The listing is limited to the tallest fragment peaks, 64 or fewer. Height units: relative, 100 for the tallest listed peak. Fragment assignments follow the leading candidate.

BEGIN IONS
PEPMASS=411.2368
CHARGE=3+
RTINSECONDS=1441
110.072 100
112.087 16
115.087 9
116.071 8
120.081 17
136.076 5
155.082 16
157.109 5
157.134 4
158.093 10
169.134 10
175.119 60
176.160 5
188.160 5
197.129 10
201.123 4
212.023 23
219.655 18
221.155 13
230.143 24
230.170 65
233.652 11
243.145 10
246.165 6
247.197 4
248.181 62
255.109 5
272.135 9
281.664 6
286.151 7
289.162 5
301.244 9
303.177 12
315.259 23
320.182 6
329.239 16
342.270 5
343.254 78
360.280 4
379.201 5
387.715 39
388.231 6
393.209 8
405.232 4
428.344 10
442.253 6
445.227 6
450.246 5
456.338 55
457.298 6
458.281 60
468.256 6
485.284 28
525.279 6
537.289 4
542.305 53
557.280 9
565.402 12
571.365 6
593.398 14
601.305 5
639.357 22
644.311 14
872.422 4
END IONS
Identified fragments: 112.087 is immonium R-NH3; 157.109 is y(1)-H2O; 158.093 is y(1)-NH3; 175.119 is y(1); 230.143 is y(3) 2+; 230.170 is cleaved tag; 286.151 is y(2)-NH3; 303.177 is y(2); 315.259 is a(1); 343.254 is b(1); 379.201 is y(6)-NH3 2+; 387.715 is y(6) 2+; 405.232 is p-H2O 3+; 442.253 is y(3)-NH3; 445.227 is y(7) 2+; 458.281 is b(2); 557.280 is y(4)-NH3; 571.365 is b(3); 644.311 is y(5)-NH3; 872.422 is y(7)-NH3
Top hit: (tmt)-LDLSDRQR [99%]
Elemental formula: C48[13C]4H91N16[15N]O17
Calculated monoisotopic mass: 1230.6883 Da
Mass error: +0.2 ppm
Share of listed intensity explained: 41%
Taxon: Synechococcus elongatus
Residues whose order the peaks leave open: S4-D5
Likely co-fragmented peptide: (tmt)-LLHPGPVNR (3+, m/z 411.25): 289.162 is y(2); 388.231 is y(3); 456.338 is b(2); 485.284 is y(4); 542.305 is y(5); 593.398 is b(3); 639.357 is y(6)

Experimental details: Species sampled: Synechococcus elongatus PCC 7942 = FACHB-805. Experimental condition: strain: PCC 7942. Cleavage enzyme: trypsin. The mass spectrometer was Q Exactive HF.